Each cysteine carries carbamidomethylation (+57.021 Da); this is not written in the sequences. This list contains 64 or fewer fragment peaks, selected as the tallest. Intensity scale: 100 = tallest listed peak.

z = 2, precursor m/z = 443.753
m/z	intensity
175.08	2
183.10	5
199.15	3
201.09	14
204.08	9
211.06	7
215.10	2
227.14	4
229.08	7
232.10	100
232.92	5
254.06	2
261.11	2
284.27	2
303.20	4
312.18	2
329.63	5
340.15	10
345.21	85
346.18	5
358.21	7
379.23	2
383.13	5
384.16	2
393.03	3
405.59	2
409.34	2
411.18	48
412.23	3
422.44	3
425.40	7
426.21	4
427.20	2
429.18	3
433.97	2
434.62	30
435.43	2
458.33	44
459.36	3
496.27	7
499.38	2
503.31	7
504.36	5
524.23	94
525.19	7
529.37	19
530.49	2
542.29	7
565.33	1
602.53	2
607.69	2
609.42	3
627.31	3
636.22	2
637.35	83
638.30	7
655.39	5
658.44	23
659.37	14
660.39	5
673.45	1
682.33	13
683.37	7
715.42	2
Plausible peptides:
- EVEALIGR | 99%
Modifications: none; Monoisotopic mass: 885.4920 Da; Explained intensity: 79%; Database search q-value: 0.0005; Protein match: ATP-dependent Clp protease ATP-binding subunit ClpC (HNR31_003611, A0A7W0C0H4); Protein positions: 64-71; Observed mass: 885.491 Da
What each peak is: 175.08 y1, 232.10 y2, 345.21 y3, 458.33 y4, 529.37 y5, 658.44 y6, 229.08 b2, 358.21 b3, 429.18 b4, 542.29 b5, 655.39 b6, 211.06 b2-H2O, 340.15 b3-H2O, 411.18 b4-H2O, 524.23 b5-H2O, 637.35 b6-H2O, 201.09 a2, 434.62 p-H2O²⁺, 412.23 b4-H2O iso1, 459.36 y4 iso1, 525.19 b5-H2O iso1, 530.49 y5 iso1, 638.30 b6-H2O iso1

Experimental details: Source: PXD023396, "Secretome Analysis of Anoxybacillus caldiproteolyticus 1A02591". Sample species: Thermaerobacillus caldiproteolyticus. Experimental condition: strain: 1A02591; material: culture supernatant (secretome); medium: casein medium (0.3% casein, 0.2% yeast extract, artificial seawater, pH 7.5); time: 12 h growth at 55°C; extract: TCA/acetone precipitated proteins, trypsin digest; genome: JAEILW000000000. The proteins were cleaved with trypsin. MS instrument: LTQ Orbitrap Elite | fragmentation: CID. Fragment masses are of low resolution, good to about 0.5 m/z.